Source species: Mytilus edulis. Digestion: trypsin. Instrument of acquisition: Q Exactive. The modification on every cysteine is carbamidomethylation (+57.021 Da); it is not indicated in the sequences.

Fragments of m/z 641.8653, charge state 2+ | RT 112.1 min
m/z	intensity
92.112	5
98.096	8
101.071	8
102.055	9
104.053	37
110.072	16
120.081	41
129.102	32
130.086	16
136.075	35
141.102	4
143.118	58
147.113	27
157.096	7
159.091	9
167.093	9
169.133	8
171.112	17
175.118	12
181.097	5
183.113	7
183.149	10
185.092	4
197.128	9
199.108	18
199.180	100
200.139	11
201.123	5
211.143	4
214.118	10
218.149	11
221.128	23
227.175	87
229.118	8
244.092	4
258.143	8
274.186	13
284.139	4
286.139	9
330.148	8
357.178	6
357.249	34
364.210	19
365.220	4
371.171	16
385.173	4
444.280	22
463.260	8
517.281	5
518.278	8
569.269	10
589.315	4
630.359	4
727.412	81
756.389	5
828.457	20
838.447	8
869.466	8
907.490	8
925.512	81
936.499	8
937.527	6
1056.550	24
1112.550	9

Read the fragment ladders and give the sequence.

The precursor is at m/z 641.8653, its charge is 2+, and its neutral mass is 1281.716 Da.

In the y series, reading runs from the C-terminus and begins at water plus a proton (19.018):
y1 147.113: +128.095 = K
y3 357.249: +210.136 = a gap that fits L/I + P (order open)
y4 444.280: +87.031 = S
y5 630.359: +186.079 = W
y6 727.412: +97.053 = P
y7 828.457: +101.045 = T
y8 925.512: +97.055 = P
y9 1056.550: +131.038 = M
Step from the final y ion to the whole peptide (MH+): 226.17 = possibly L/I + L/I

The steps fix {226.17}MPTPWS{210.136}K, where a mass stands for residues that they leave open.

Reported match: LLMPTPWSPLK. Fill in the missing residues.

LL accounts for the 226.17 gap (calc. 226.168).
PL accounts for the 210.136 gap (calc. 210.137).
Peptide mass: 1281.716 Da (calculated).

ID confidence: 99%
Peak assignments: 104.053 immonium M, 129.102 y1-H2O, 130.086 y1-NH3, 147.113 y1, 157.096 SP-CO internal, 159.091 immonium W, 171.112 PT-CO internal, 181.097 PT-H2O internal, 183.149 PL-CO internal, 185.092 SP internal, 199.108 PT internal, 199.180 a2, 211.143 PL internal, 227.175 b2, 284.139 PW internal, 330.148 MPT internal, 357.249 y3, 364.210 y6^2+, 371.171 PWS internal, 444.280 y4, 463.260 y8^2+, 569.269 PTPWS internal, 630.359 y5, 727.412 y6, 828.457 y7, 925.512 y8, 1056.550 y9